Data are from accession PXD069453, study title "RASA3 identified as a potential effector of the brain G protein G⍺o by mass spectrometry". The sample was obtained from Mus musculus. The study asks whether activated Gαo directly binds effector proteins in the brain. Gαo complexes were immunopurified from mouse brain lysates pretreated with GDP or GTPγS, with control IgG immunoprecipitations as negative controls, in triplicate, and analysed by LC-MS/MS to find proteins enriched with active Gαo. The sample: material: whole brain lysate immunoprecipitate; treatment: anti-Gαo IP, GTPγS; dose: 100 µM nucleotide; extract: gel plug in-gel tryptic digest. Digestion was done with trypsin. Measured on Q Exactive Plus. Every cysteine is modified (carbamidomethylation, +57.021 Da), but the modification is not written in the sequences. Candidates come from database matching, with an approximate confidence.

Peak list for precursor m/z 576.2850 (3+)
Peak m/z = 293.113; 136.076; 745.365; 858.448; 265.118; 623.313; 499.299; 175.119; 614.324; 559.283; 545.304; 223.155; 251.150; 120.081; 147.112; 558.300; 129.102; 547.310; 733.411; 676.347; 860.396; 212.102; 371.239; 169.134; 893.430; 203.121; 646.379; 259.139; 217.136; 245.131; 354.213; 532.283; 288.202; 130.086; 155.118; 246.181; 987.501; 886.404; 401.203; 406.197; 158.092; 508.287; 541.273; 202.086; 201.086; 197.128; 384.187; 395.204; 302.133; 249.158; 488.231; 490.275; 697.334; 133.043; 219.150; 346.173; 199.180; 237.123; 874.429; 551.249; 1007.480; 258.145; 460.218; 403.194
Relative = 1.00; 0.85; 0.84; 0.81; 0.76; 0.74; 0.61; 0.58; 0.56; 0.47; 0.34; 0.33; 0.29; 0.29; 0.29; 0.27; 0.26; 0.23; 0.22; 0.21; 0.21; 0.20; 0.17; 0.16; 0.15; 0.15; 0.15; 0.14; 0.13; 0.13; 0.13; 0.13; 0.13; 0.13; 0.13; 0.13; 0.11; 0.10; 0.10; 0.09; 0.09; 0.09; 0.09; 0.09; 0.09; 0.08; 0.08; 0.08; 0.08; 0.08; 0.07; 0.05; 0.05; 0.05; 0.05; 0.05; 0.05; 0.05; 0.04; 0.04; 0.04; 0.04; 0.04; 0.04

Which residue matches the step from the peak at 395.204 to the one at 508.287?
A difference of 113.083 is observed; it matches leucine or isoleucine (L/I), residue mass 113.084.

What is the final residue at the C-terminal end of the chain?
It is lysine (K).

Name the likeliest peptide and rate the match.
HIGSIDPNCSVSDVVK
How sure: 0.99

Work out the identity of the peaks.
623.313: b6; 223.155: a2; 251.150: b2; 147.112: y1; 129.102: y1-H2O; 547.310: y5; 733.411: y7; 893.430: y8; 646.379: y6; 130.086: y1-NH3; 246.181: y2; 401.203: int. VSDV; 508.287: b5; 395.204: b4; 302.133: int. VSD; 490.275: b5-H2O; 133.043: Imm-C(cam); 1007.480: y9; 258.145: int. IGS

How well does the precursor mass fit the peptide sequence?
m/z (calc) = 576.2858; error = -1.4 ppm.

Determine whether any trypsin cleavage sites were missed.
No.

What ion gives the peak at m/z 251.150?
The ion b2 gives the peak at m/z 251.150; it corresponds to the first 2 residues (HI), charge 1+.

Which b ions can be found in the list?
b2, b4, b5 and b6.